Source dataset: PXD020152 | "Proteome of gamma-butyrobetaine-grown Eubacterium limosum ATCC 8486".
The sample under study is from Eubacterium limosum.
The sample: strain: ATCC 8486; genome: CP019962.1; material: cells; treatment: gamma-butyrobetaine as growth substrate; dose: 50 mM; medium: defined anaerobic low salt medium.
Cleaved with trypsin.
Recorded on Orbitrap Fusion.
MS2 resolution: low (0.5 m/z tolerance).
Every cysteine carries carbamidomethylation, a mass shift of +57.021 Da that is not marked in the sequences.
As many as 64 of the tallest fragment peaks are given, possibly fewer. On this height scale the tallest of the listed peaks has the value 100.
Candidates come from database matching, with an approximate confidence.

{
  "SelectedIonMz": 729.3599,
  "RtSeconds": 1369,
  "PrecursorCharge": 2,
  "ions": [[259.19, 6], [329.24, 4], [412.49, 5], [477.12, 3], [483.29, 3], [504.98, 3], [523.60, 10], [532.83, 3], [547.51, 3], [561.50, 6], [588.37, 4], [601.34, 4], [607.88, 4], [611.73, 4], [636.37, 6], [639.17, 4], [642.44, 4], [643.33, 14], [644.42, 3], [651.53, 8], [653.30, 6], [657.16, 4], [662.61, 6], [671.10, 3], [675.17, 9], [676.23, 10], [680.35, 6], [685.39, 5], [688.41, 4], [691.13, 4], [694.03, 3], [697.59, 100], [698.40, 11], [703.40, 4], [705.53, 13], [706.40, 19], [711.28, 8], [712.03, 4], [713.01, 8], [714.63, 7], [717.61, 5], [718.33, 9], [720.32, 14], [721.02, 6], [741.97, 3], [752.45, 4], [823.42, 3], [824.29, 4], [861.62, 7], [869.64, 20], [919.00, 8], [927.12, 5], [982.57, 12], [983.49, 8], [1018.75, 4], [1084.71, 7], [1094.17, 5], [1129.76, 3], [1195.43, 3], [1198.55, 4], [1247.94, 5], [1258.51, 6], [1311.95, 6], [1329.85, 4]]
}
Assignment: AKEM[+15.9949]LYACTNIK, probability 0.99
Monoisotopic mass: 1456.7054 Da
Bonds covered: 9 of 11
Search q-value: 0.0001
Observed mass: 1456.705 Da
Residues the ladder does not order: C8-T9, I11-K12
Explained peaks: b3 (329.24) | a5 (561.50) | y6-H2O (688.41) | y11++ (694.03) | y6 (706.40) | precursor-H2O++ (720.32) | b6 (752.45) | b7 (823.42) | y7 (869.64) | y8 (982.57) | b9 (1084.71) | b10 (1198.55) | y10 (1258.51)